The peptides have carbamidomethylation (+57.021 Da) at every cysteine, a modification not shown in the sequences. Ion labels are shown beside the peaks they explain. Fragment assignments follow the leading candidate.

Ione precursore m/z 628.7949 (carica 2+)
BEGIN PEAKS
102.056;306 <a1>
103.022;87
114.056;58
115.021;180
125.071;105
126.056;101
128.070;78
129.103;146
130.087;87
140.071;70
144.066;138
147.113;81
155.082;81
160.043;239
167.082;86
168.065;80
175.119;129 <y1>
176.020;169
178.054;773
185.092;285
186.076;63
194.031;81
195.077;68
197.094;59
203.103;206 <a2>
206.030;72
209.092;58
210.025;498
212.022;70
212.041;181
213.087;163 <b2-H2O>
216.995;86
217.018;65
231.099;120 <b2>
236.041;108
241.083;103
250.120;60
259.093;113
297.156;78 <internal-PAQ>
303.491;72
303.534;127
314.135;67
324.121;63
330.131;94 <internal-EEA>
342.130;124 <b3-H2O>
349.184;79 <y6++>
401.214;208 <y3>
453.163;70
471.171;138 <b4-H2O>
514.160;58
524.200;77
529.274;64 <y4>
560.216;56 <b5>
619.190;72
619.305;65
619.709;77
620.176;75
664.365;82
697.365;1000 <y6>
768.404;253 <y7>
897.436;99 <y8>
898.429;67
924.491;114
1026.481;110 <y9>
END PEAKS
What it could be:
- ETEEAPAQPER 0.99
Monoisotopic mass: 1255.5681 Da
Precursor error: +5.7 ppm
Intensity explained: 36%
Cleavages seen: 7 of 10
Stretches of unproven order: E1-T2, P6-A7, P9-E10

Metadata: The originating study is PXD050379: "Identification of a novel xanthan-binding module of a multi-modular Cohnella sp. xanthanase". The sample comes from Cohnella sp. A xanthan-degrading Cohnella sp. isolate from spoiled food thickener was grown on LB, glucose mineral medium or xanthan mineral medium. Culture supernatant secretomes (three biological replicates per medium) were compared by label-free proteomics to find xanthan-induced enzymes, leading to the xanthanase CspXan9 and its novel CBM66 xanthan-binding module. Cleavage enzyme: trypsin. Mass spectrometer: Q Exactive HF. Fragmentation method: HCD.